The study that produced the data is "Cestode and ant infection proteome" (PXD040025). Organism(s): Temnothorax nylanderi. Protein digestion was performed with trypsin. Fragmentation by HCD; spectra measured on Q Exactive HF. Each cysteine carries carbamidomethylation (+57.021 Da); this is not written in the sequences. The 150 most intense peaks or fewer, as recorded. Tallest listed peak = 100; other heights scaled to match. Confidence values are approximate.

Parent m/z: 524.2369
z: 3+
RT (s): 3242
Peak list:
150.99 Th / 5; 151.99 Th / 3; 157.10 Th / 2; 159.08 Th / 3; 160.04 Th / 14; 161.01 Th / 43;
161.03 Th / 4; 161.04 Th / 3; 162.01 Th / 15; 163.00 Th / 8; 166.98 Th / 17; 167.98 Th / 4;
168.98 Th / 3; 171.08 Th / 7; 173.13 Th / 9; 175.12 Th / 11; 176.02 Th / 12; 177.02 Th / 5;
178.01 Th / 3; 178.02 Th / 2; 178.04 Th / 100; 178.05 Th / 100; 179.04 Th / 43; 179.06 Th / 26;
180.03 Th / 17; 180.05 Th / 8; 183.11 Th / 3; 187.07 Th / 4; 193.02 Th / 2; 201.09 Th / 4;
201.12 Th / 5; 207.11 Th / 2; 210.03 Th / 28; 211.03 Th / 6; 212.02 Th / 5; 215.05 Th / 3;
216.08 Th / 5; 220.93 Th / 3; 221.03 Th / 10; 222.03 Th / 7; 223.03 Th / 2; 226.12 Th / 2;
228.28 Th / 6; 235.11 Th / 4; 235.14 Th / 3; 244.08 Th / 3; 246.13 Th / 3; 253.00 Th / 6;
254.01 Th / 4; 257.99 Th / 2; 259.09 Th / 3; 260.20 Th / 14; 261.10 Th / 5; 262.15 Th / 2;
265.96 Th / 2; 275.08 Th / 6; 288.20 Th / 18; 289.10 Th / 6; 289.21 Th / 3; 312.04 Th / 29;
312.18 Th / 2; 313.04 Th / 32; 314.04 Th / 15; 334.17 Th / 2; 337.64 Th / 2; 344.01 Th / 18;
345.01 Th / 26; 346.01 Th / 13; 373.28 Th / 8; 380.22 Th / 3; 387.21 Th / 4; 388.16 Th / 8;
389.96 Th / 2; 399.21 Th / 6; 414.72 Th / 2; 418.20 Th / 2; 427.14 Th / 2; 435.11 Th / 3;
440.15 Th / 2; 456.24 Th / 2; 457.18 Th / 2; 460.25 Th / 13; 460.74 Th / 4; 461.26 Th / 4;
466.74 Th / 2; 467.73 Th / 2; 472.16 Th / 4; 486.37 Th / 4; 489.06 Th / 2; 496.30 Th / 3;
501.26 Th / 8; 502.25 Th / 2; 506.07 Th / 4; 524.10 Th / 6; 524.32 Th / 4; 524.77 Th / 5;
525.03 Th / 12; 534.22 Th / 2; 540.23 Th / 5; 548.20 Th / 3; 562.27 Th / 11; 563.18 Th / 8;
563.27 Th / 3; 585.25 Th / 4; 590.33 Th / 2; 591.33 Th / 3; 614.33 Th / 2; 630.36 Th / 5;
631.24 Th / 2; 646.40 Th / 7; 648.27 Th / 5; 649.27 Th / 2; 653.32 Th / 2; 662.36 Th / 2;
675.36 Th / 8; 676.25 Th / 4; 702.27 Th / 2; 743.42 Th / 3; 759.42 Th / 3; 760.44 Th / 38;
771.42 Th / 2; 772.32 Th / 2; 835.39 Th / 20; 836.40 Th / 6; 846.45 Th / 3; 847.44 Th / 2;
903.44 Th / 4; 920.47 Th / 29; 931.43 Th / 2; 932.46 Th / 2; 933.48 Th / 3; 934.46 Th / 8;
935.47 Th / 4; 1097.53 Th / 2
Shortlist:
  SGEEAYVCIYSHR | strong
PTMs: only the fixed ones
Calculated mass: 1569.6882 Da
Share of listed intensity explained: 8%
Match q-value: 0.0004
Neutral mass: 1569.689 Da
What each peak is:
- 175.12: y1
- 312.18: y2
- 399.21: y3
- 562.27: y4
- 675.36: y5
- 835.39: y6
- 418.20: y6 2+
- 934.46: y7
- 467.73: y7 2+
- 1097.53: y8
- 563.27: y4 iso1
- 836.40: y6 iso1
- 935.47: y7 iso1